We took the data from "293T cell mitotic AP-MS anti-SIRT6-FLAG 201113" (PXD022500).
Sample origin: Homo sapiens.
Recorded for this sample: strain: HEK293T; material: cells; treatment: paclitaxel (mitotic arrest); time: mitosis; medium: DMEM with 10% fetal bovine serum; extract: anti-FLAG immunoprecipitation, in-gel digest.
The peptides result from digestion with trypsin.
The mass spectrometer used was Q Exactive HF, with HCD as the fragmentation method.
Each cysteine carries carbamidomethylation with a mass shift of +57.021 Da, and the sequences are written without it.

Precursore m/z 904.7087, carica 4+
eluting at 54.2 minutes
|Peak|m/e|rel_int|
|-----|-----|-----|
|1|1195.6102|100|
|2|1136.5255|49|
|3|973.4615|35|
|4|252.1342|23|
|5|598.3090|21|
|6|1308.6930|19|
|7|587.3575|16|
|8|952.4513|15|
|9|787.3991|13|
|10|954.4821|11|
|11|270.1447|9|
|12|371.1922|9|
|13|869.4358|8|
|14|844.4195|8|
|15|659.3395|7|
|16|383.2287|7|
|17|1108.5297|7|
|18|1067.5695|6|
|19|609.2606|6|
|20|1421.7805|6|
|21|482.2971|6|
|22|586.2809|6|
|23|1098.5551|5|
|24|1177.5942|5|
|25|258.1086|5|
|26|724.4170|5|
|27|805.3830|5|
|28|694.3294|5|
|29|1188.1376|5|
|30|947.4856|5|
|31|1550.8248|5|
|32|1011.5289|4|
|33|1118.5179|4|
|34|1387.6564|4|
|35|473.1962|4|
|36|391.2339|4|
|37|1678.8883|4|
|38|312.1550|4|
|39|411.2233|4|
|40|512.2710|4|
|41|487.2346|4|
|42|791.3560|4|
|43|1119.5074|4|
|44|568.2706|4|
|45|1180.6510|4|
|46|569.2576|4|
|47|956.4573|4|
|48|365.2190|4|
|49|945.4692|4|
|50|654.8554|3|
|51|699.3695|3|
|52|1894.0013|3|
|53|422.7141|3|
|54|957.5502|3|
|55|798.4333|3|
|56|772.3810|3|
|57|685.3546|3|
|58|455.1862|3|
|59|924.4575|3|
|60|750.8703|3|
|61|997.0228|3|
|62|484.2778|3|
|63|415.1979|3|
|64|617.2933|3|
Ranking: no confident match
Neutral mass: 3614.806 Da